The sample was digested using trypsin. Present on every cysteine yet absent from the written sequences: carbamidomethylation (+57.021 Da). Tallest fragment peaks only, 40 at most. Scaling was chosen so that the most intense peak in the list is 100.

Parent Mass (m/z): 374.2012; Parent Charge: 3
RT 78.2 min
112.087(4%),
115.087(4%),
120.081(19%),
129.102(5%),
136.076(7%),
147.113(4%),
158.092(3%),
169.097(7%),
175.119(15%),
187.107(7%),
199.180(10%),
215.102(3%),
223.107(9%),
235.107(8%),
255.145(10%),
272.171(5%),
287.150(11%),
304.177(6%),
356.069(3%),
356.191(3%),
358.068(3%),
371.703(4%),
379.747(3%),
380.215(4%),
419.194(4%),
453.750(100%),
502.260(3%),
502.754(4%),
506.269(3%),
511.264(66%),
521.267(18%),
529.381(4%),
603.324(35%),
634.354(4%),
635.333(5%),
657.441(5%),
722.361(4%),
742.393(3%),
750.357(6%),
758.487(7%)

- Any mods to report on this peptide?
  No reportable modification.

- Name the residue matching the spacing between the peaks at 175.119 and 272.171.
  Observed 97.052, residue mass 97.053, matched to proline (P).

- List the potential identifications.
  1. VDFRPSFPR - 99%

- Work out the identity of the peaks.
  imm. R-NH3 112.087, imm. F 120.081, y1-NH3 158.092, y1 175.119, a2 187.107, b2 215.102, internal SF 235.107, y2-NH3 255.145, y2 272.171, internal FR 304.177, y6-NH3++ 371.703, y6++ 380.215, y7++ 453.750, y8-H2O++ 502.260, y8-NH3++ 502.754, y4 506.269, y8++ 511.264, y5 603.324, y6-NH3 742.393

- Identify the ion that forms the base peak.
  m/z 453.750, ion y7++, the last 7 residues (FRPSFPR), charge 2+.

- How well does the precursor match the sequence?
  Referenced to the computed m/z of 374.2015, the error is -0.7 ppm.

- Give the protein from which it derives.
  VPS10 domain-containing receptor SorCS2 (Sorcs2, Q9EPR5), residues 639 to 647.